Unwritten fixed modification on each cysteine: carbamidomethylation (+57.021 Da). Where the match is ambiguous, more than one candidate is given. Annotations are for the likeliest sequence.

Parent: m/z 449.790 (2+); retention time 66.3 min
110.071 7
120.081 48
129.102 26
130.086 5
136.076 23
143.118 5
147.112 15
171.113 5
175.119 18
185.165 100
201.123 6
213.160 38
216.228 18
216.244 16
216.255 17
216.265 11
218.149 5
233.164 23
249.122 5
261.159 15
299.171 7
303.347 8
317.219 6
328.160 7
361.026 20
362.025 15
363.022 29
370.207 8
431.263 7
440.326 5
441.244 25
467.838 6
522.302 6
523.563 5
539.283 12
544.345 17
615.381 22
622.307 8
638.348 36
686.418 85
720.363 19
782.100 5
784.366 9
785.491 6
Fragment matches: 147.112 [y1 +K], 317.219 [y3 +AV], 431.263 [y4 +N], 544.345 [y5 +I], 615.381 [y6 +A], 686.418 [y7 +A], 785.491 [y8 +V], 213.160 [b2 +LV], 129.102 [y1-H2O], 130.086 [y1-NH3], 185.165 [a2], 299.171 [int AIN], 370.207 [int AAIN]
Potential peptides:
1. LVAAINAVK (prob. 0.98)
Calculated monoisotopic mass: 897.5648 Da
Neutral mass: 897.565 Da

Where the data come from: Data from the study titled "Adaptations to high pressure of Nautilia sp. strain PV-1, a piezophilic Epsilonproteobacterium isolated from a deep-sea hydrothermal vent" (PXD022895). The sample derives from Nautilia sp. PV-1. enzyme=trypsin. The mass spectrometer used for acquisition was Q Exactive HF.